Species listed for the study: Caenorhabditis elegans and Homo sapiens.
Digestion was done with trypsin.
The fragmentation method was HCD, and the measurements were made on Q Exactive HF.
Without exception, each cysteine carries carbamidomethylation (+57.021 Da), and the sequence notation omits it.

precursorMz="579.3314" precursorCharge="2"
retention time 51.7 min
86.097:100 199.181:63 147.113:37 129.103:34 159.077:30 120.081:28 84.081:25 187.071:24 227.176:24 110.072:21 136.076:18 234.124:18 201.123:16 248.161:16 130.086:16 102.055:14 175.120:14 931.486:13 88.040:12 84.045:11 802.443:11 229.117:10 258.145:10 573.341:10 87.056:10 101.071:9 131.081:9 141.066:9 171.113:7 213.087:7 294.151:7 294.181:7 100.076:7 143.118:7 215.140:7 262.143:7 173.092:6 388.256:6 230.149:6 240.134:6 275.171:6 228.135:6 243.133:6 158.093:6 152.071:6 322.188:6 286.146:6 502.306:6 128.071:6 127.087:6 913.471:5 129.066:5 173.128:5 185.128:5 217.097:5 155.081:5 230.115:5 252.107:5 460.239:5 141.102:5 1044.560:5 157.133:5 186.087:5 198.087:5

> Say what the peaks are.
y1 +K = 147.113, y2 +Q = 275.171, y3 +L = 388.256, y5 +AN = 573.341, y7 +TQ = 802.443, y8 +E = 931.486, y9 +L = 1044.560, b2 +LL = 227.176, y1-18 = 129.103, y1-17 = 130.086, y2-17 = 258.145, y8-18 = 913.471, a2 = 199.181, imm E-18 = 84.045, imm K-17 = 84.081, imm L/I = 86.097, imm N = 87.056, imm Q = 101.071, imm E = 102.055

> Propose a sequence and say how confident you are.
LLETQANLQK
Chance of being right: 99%
Could also be: nothing close

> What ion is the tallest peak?
mz=86.097; ion=imm L/I; description=the immonium ion of leucine or isoleucine